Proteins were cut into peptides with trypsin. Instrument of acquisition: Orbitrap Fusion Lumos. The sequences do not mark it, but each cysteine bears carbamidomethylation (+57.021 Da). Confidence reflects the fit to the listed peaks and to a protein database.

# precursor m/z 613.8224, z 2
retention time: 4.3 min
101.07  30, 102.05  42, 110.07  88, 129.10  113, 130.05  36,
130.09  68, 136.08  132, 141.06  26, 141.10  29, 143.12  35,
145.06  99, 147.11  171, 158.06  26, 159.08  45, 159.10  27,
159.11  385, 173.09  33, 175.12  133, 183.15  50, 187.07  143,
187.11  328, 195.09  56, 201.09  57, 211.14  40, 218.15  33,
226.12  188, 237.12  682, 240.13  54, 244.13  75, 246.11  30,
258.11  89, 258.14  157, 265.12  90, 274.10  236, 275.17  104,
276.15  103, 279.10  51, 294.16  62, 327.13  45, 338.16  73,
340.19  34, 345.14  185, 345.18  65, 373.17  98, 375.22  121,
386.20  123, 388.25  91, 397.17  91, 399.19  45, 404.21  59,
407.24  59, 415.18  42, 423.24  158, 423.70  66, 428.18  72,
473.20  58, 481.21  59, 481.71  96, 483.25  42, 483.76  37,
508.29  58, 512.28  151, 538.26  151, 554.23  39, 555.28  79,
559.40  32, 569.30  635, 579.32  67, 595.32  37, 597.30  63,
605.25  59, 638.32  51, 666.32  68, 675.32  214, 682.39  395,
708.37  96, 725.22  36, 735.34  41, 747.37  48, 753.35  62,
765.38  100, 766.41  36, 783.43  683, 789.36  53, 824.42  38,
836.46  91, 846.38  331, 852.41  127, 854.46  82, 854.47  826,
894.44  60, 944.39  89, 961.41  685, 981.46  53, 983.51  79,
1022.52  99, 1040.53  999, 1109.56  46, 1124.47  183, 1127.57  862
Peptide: VSGEATIGHVEK (prob. 99%)
Chemical formula: C52H87N15O19
Theoretical neutral mass: 1225.6303 Da
Explained intensity: 60%
Precursor neutral mass: 1225.630 Da
Fragment annotation: 147.11 y1; 276.15 y2; 375.22 y3; 512.28 y4; 569.30 y5; 682.39 y6; 783.43 y7; 854.47 y8; 983.51 y9; 1040.53 y10; 1127.57 y11; 187.11 b2; 244.13 b3; 373.17 b4; 852.41 b9; 129.10 y1-H2O; 130.09 y1-NH3; 258.14 y2-H2O; 766.41 y7-NH3; 836.46 y8-H2O; 483.25 y9-H2O^2; 1022.52 y10-H2O; 1109.56 y11-H2O; 555.28 y11-H2O^2; 226.12 b3-H2O; 159.11 a2; 345.18 a4; 824.42 a9; 145.06 int SG; 159.08 int GE-CO; 173.09 int AT; 187.07 int GE; 195.09 int GH; 201.09 int EA; 258.11 int GEA; 274.10 int SGE; 294.16 int GHV; 345.14 int SGEA; 407.24 int IGHV; 102.05 immonium E; 110.07 immonium H